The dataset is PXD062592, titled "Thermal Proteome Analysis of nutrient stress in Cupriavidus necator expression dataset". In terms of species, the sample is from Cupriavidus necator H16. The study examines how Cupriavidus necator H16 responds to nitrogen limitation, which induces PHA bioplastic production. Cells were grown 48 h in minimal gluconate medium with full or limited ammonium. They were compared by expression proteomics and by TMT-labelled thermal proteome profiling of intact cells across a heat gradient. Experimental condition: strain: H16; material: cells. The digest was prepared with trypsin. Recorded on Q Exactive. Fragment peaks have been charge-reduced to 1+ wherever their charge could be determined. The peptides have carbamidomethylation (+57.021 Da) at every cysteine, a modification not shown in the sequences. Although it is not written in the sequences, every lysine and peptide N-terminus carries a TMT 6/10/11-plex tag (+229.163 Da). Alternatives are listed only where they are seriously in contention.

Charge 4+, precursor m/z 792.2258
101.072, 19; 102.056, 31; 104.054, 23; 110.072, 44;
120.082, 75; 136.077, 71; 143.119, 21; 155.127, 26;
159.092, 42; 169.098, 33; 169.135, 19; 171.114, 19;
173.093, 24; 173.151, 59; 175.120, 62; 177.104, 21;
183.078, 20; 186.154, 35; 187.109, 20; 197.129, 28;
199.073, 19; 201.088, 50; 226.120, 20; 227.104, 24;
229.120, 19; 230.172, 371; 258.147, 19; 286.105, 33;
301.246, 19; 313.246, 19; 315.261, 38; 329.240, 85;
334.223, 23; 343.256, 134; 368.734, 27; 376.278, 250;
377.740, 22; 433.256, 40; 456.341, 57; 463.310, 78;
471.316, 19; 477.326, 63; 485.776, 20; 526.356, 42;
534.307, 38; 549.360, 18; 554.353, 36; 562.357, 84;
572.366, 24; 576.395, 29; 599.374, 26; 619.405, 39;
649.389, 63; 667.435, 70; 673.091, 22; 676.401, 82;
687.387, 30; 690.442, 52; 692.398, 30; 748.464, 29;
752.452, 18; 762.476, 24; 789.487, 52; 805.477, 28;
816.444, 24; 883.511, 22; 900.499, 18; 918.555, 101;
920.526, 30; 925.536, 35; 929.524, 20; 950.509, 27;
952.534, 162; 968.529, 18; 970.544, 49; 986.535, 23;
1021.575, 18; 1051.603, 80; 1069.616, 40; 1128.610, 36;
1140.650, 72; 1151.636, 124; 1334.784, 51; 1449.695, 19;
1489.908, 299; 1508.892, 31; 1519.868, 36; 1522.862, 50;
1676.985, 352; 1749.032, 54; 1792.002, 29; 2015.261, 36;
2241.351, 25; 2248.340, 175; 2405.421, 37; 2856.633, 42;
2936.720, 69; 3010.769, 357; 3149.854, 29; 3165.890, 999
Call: LIYALDVKDPAKPEYLWSK
Est. probability: 99%
Runners-up: none
Precursor error: +2.5 ppm
Bonds covered: 14 of 18
Protein match: Pilus assembly protein PilY (pilY1, Q0KEK2)
Protein positions: 696-714
Species: Cupriavidus necator
Stretches of unproven order: L5-D6, V7-K8, P10-A11, P13-E14
Labelled peaks: 376.28: y1; 463.31: y2; 649.39: y3; 762.48: y4; 925.54: y5; 1151.64: y7; 1508.89: y8; 1676.99: y10; 1792.00: y11; 2248.34: y13; 343.26: b1; 456.34: b2; 619.41: b3; 690.44: b4; 918.56: b6; 1489.91: b9; 2015.26: b12; 2241.35: b14; 315.26: a1; 3165.89: parent; 526.36: PAK internal; 572.37: DVK internal; 687.39: DVKD internal; 752.45: PAKPE internal; 102.06: imm(E); 136.08: imm(Y); 159.09: imm(W); 230.17: intact tag